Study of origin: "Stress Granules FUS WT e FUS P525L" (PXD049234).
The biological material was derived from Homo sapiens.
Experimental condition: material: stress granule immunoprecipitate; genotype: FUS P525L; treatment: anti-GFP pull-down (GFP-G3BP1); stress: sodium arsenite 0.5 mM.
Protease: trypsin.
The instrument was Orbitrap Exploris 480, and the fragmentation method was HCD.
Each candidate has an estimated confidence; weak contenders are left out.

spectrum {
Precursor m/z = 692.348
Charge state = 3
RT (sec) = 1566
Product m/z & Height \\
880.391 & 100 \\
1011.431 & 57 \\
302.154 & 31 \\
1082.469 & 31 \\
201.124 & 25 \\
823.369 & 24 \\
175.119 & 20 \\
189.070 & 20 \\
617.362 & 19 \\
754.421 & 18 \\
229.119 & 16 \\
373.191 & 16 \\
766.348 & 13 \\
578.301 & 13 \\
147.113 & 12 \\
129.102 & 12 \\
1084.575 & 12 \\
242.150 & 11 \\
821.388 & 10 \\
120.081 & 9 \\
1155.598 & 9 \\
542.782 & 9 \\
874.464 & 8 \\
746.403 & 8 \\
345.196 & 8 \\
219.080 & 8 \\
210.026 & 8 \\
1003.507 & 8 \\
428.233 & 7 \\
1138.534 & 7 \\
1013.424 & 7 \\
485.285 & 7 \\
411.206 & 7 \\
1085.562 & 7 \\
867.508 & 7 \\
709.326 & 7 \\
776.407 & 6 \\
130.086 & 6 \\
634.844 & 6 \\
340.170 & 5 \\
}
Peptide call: QTETEKNQLEQELELSR (highly likely, 90%)
PTMs: none; Calculated monoisotopic mass: 2074.0178 Da; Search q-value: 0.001; Protein match: Centrosomal protein of 128 kDa (CEP128, Q6ZU80)
Peak assignments: 175.12 [y1]; 617.36 [y5]; 746.40 [y6]; 874.46 [y7]; 1003.51 [y8]